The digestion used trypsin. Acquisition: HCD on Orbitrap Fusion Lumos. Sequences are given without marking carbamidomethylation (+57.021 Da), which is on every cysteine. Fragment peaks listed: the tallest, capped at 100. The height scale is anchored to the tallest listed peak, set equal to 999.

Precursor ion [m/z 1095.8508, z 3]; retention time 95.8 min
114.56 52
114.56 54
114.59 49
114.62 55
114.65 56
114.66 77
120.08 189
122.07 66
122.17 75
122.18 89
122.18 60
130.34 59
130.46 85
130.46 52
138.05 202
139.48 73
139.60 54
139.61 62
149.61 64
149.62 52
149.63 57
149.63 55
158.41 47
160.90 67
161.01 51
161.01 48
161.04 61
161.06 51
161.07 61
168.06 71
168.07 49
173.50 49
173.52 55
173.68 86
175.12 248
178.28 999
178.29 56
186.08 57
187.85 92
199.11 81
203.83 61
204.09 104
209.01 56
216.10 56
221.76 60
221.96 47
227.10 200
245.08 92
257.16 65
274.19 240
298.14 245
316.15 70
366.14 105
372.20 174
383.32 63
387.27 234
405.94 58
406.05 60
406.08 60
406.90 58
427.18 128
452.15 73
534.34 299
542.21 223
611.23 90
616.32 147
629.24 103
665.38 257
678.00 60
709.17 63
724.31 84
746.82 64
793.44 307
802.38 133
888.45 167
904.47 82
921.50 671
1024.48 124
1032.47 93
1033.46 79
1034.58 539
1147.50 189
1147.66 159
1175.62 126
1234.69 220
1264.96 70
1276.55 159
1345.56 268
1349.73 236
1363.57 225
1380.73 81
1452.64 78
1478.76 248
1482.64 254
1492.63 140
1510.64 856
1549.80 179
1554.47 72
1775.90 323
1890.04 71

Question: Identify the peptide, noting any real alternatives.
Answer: {"RTNPFGETEDESFPEAEDSLLQQMFIVR": "99%"}

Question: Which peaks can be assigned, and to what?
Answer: [(120.08, "imm(F)"), (175.12, "y1"), (199.11, "internal-PE-CO"), (216.10, "internal-TN"), (227.10, "internal-PE"), (245.08, "internal-ED"), (257.16, "y2-NH3"), (274.19, "y2"), (298.14, "internal-PEA"), (316.15, "internal-DSL"), (372.20, "b3"), (387.27, "y3"), (427.18, "internal-PEAE"), (534.34, "y4"), (542.21, "internal-PEAED"), (616.32, "b5"), (629.24, "internal-PEAEDS"), (665.38, "y5"), (746.82, "b13-H2O^2"), (793.44, "y6"), (802.38, "b7"), (888.45, "y15^2"), (904.47, "y7-NH3"), (921.50, "y7"), (1032.47, "b9"), (1034.58, "y8"), (1147.50, "b10"), (1147.66, "y9"), (1234.69, "y10"), (1276.55, "b11"), (1345.56, "b12-H2O"), (1349.73, "y11"), (1363.57, "b12"), (1478.76, "y12"), (1482.64, "a13"), (1492.63, "b13-H2O"), (1510.64, "b13"), (1549.80, "y13"), (1775.90, "y15")]